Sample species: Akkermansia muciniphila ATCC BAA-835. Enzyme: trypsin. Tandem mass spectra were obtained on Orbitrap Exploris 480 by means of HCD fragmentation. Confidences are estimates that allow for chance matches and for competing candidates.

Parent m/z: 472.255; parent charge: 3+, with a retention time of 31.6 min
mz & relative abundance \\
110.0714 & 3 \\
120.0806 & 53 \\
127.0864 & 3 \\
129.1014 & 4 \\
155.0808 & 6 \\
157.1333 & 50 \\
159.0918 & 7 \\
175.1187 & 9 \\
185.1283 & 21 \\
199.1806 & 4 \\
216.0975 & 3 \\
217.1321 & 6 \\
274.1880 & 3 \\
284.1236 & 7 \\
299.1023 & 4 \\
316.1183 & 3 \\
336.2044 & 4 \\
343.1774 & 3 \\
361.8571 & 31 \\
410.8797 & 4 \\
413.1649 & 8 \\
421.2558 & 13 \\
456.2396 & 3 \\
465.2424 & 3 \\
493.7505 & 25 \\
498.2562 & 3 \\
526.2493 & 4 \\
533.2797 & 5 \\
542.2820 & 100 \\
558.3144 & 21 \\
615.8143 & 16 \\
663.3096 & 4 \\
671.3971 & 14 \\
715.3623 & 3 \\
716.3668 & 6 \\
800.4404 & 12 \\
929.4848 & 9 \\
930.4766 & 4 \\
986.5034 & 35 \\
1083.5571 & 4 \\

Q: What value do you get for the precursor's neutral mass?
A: A neutral mass of 1413.743 Da follows from (m/z − 1.00728) × 3.

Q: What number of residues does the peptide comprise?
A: Number of residues: 12.

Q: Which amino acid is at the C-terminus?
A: Residue: arginine (R).

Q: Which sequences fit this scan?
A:
  AIFPGEELHFVR - 0.99

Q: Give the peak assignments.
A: imm. H 110.07; imm. F 120.08; internal-PG-28 127.09; internal-PG 155.08; a2 157.13; y1 175.12; b2 185.13; y2 274.19; internal-PGE 284.12; y5^2+ 336.20; y9^3+ 361.86; y10^3+ 410.88; internal-PGEE 413.16; y3 421.26; y7-18^2+ 456.24; y7^2+ 465.24; y8^2+ 493.75; internal-PGEEL 526.25; y9-18^2+ 533.28; y9^2+ 542.28; y4 558.31; y10^2+ 615.81; internal-PGEELH 663.31; y5 671.40; y6 800.44; y7 929.48; y8 986.50; y9 1083.56